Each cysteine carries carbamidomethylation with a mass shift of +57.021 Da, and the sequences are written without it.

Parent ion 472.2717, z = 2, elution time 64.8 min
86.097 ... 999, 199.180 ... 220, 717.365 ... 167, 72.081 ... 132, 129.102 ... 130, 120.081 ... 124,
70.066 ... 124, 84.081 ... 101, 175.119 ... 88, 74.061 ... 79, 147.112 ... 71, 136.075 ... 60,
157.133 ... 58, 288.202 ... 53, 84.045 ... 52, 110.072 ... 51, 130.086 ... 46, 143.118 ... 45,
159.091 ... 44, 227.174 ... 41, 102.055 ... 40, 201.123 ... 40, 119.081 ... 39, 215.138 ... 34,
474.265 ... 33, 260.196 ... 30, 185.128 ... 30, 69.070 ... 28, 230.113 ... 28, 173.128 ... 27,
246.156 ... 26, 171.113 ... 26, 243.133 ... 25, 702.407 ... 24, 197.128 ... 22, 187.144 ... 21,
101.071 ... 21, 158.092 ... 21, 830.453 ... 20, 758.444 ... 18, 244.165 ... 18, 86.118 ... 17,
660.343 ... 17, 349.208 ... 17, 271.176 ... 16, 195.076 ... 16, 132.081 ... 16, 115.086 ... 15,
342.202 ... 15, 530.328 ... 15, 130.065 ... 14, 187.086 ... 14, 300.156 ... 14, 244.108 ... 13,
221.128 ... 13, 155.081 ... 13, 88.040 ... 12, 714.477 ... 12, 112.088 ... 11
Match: LIGWGEIR (0.99)
PTMs: none; Molecular formula: C44H70N12O11; Calculated mass: 942.5287 Da; Precursor mass error: +0.2 ppm; Matched intensity: 56%; Backbone bonds with an ion: 6 of 7; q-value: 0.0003; Order not shown by the fragments: G5-E6
Annotated peaks: 84.045 -> imm E-H2O, 86.097 -> imm L/I, 102.055 -> imm E, 112.088 -> imm R-NH3, 143.118 -> int(IG-CO), 158.092 -> y1-NH3+, 159.091 -> imm W, 171.113 -> int(IG), 175.119 -> y1+, 199.180 -> a2+, 215.138 -> int(EI-CO), 227.174 -> b2+, 243.133 -> int(EI), 244.108 -> int(GW), 271.176 -> y2-NH3+, 288.202 -> y2+, 300.156 -> int(GEI), 474.265 -> y4+, 660.343 -> y5+, 717.365 -> y6+, 830.453 -> y7+

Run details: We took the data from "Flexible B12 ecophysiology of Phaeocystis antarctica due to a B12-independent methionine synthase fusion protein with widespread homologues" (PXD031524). Organism: Phaeocystis antarctica. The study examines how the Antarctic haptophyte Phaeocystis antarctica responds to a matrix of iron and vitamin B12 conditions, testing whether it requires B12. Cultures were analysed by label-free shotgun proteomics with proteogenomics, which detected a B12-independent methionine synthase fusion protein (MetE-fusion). The sample was digested using trypsin. Recorded on Q Exactive.